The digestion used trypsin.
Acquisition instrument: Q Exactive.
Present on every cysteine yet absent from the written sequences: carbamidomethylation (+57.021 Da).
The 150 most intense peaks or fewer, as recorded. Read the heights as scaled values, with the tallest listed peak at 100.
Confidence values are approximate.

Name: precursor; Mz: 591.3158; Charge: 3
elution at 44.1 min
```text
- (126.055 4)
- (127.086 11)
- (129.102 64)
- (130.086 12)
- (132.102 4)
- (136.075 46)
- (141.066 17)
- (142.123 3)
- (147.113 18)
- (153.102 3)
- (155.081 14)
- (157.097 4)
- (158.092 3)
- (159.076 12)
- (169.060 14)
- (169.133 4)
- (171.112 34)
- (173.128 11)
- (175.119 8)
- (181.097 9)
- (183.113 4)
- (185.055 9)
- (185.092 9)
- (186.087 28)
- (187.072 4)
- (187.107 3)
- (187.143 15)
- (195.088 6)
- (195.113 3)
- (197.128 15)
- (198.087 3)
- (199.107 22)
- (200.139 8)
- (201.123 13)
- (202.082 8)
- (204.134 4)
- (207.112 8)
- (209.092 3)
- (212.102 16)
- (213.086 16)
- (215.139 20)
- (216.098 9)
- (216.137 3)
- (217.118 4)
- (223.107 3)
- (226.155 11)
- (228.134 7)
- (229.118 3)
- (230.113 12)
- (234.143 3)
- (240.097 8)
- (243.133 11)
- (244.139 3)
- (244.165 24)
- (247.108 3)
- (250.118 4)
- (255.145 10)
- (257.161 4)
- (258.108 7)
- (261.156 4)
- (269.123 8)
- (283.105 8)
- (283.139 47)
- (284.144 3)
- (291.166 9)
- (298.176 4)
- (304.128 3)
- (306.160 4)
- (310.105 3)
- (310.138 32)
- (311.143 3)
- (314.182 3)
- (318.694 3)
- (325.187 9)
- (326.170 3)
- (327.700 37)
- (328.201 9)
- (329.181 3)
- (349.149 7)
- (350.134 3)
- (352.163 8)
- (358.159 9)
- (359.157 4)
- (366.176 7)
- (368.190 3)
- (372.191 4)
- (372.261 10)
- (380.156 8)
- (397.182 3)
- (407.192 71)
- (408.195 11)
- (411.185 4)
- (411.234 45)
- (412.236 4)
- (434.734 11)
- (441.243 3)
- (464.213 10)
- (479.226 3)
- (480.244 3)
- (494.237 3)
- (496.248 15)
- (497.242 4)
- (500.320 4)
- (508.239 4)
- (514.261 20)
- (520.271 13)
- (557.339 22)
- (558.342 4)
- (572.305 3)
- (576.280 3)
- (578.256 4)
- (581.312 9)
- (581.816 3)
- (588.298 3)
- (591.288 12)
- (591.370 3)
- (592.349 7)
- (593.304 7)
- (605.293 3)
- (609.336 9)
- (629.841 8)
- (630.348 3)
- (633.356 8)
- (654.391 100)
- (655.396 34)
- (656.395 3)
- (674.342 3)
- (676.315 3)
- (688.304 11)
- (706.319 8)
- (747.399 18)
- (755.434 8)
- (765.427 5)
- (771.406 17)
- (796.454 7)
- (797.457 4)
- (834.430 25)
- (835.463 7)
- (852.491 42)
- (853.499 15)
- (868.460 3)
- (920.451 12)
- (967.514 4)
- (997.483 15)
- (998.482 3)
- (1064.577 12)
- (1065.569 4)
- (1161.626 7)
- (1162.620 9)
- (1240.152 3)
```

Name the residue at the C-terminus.
Lysine, i.e. K.

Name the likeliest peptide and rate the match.
#1 LTQGGGPPPDPTPGGAKPK	99%

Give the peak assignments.
654.391  y7
407.192  internal PPPD
129.102  y1-H2O
283.139  internal PGGA
411.234  internal PGGAK
852.491  y9
327.700  y7++
655.396  y7 M+1
310.138  internal PPD
186.087  internal GGA
244.165  y2
557.339  y6
514.261  b6
215.139  b2
147.113  y1
212.102  internal GGP
197.128  b2-H2O
496.248  b6-H2O
187.143  a2
853.499  y9 M+1
1064.577  y11
130.086  y1-NH3
920.451  b10
226.155  y2-H2O
408.195  internal PPPD M+1
372.261  y3
328.201  y7++ M+1
1162.620  y12 M+1
325.187  b3-H2O
581.312  y12++
755.434  y8
629.841  y13++
269.123  internal GGGP
835.463  y9-NH3
1161.626  y12
593.304  b7-H2O
967.514  y10
497.242  b6-NH3
558.342  y6 M+1
500.320  y5
257.161  internal GAK
412.236  internal PGGAK M+1
284.144  internal PGGA M+1
572.305  y12-H2O++
311.143  internal PPD M+1
656.395  y7 M+2
326.170  b3-NH3
630.348  y13++ M+1
314.182  internal GGAK
581.816  y12++ M+1
605.293  internal PPPDPT
Apparently also in the isolation window: EPSPPSVQGQR [z=2] - y1 175.119, b4 411.185, b5 508.239, y7 771.406, y8 868.460